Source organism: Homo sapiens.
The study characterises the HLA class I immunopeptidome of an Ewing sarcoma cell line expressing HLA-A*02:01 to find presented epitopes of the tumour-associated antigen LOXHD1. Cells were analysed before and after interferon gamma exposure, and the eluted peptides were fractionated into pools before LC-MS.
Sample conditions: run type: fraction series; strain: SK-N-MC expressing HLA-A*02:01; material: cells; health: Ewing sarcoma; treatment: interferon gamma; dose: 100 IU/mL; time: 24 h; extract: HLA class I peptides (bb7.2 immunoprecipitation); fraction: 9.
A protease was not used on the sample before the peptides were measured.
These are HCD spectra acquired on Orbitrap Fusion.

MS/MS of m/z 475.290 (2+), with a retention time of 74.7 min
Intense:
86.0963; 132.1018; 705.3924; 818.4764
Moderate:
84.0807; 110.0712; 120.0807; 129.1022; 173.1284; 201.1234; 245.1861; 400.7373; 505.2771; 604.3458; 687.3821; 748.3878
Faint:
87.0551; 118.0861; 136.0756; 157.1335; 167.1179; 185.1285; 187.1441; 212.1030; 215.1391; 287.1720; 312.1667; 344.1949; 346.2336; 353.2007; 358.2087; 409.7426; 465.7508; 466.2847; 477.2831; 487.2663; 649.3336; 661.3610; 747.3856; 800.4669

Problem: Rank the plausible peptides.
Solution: KGTAFVTLL
P(correct): 99%

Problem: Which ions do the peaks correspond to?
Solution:
  84.0807 immonium K-NH3
  86.0963 immonium L/I
  120.0807 immonium F
  132.1018 y1
  173.1284 internal VT-CO
  187.1441 internal TL-CO
  201.1234 internal VT
  215.1391 internal TL
  245.1861 y2
  287.1720 b3
  344.1949 b7-H2O++
  346.2336 y3
  353.2007 b7++
  358.2087 b4
  400.7373 b8-H2O++
  409.7426 b8++
  466.2847 p-H2O++
  477.2831 a5
  487.2663 b5-H2O
  505.2771 b5
  604.3458 b6
  687.3821 b7-H2O
  705.3924 b7
  800.4669 b8-H2O
  818.4764 b8